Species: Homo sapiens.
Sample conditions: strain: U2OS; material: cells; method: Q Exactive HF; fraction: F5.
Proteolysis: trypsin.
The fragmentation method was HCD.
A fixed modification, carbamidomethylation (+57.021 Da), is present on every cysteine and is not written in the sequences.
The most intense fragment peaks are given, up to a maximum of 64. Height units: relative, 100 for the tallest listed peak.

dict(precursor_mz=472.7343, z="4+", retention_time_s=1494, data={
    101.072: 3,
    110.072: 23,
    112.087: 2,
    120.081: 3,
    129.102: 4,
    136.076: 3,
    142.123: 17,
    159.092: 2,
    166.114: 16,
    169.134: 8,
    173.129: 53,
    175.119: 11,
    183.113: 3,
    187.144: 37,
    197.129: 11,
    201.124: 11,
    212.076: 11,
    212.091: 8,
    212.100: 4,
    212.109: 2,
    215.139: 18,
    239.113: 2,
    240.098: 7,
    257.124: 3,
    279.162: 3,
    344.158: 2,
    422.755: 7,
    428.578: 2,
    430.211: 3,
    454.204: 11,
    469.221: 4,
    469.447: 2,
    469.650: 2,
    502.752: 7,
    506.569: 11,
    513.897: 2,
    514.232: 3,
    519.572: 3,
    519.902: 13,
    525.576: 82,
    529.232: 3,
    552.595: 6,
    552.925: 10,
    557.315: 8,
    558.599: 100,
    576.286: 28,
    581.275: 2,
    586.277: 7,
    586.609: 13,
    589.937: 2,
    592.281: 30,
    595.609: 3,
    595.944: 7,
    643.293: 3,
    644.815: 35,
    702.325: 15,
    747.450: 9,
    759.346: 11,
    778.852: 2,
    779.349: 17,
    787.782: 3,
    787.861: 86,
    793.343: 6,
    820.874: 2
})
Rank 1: ITVGNDHFCVSTPERR, confident
Modifications: only the fixed ones | Elemental formula: C79H126N26O26S | Error: +1.3 ppm | Backbone bonds with an ion: 11 of 15 | Protein: Zinc finger protein 318 (ZNF318, Q5VUA4) | Residues: 150-165 | Organism: Homo sapiens | Precursor neutral mass: 1886.908 Da | Order not fixed by the main ion series: C9-T12, P13-E14
Interpreted peaks:
558.599  y14³⁺
787.861  y13²⁺
525.576  y13³⁺
173.129  internal-TV-CO
187.144  a2
644.815  y10²⁺
592.281  y15³⁺
576.286  y9²⁺
110.072  imm(H)
215.139  b2
779.349  b14²⁺
166.114  y2²⁺
702.325  y11²⁺
759.346  y12²⁺
175.119  y1
197.129  b2-H2O
201.124  internal-TV
506.569  y12³⁺
557.315  y4
502.752  y8²⁺
430.211  y10³⁺
279.162  y4²⁺
183.113  internal-TV-H2O
120.081  imm(F)
778.852  y13-H2O²⁺
112.087  imm(R-NH3)